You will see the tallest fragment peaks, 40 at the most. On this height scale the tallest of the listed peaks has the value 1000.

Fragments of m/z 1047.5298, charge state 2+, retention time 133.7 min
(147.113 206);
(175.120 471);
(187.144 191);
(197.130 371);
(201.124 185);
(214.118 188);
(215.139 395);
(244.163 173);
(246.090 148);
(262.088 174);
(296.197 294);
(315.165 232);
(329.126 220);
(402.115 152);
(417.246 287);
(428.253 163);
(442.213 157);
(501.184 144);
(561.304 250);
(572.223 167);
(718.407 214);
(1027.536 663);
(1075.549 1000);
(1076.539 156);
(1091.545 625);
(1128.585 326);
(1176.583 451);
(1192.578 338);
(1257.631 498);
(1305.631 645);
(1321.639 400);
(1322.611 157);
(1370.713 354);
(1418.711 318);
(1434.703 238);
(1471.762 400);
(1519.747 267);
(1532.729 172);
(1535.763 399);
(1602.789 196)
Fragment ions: 175.12 [y1] | 417.25 [y3] | 718.41 [y6] | 1075.55 [y9] | 1176.58 [y10] | 1305.63 [y11] | 1418.71 [y12] | 1519.75 [y13] | 215.14 [b2] | 428.25 [b4] | 197.13 [b2-H2O] | 296.20 [b3-H2O] | 187.14 [a2] | 201.12 [int(TV)] | 214.12 [int(VN)] | 262.09 [int(NM[Oxidation])] | 315.17 [int(TVN)]
Possible peptides:
1. LTVNM[Oxidation]TIETPMETTVLER	60%
2. LTVNMTIETPM[Oxidation]ETTVLER	35%
The site of the modification is ambiguous.
Protein: Vitellogenin-6 (vit-6, P18948); Species: Caenorhabditis elegans; Neutral mass: 2093.045 Da

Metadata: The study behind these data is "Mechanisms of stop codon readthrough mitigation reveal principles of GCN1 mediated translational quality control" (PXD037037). The study's record names Caenorhabditis elegans and Homo sapiens. Proteolysis was carried out with trypsin. The instrument was Q Exactive HF, and the fragmentation method was HCD.